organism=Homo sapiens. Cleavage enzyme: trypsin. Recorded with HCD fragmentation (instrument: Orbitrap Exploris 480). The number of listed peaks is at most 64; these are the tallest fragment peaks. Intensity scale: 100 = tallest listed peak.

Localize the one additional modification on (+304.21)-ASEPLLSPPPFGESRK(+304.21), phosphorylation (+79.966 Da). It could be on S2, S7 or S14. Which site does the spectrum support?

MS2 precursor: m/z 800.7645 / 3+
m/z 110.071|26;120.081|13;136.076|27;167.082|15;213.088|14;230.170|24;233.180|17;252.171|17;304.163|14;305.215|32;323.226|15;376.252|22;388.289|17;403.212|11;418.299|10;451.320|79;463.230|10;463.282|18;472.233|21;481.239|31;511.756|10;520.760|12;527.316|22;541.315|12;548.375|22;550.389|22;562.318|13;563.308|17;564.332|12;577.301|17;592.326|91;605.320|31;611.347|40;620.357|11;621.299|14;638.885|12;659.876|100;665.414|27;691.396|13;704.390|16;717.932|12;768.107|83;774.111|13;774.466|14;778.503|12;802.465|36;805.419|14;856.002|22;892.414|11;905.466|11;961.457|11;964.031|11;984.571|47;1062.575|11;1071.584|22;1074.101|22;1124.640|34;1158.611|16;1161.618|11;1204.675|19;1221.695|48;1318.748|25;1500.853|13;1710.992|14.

For b2 at 463.282, b3 at 592.326 and b5 at 802.465, S7 gives a match and placement on S2 gives none. Fits S7, not S14: y8++ at 611.347, y9++ at 659.876 and y8 at 1221.695. The site is S7, and the peptide is written (+304.21)-ASEPLLS(+79.97)PPPFGESRK(+304.21).

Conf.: 99%
Assigned peaks: 451.320 [y1] | 1124.640 [y7] | 1221.695 [y8] | 611.347 [y8++] | 1318.748 [y9] | 659.876 [y9++] | 376.252 [b1] | 463.282 [b2] | 592.326 [b3] | 802.465 [b5] | 1204.675 [y8-NH3] | 1500.853 [y11-H3PO4] | 1710.992 [y13-H3PO4] | 856.002 [y13-H3PO4++] | 964.031 [y15-H3PO4++] | 984.571 [b7-H3PO4] | 564.332 [a3] | 774.466 [a5] | 768.107 [precursor-H3PO4+++] | 120.081 [imm F] | 305.215 [whole tag]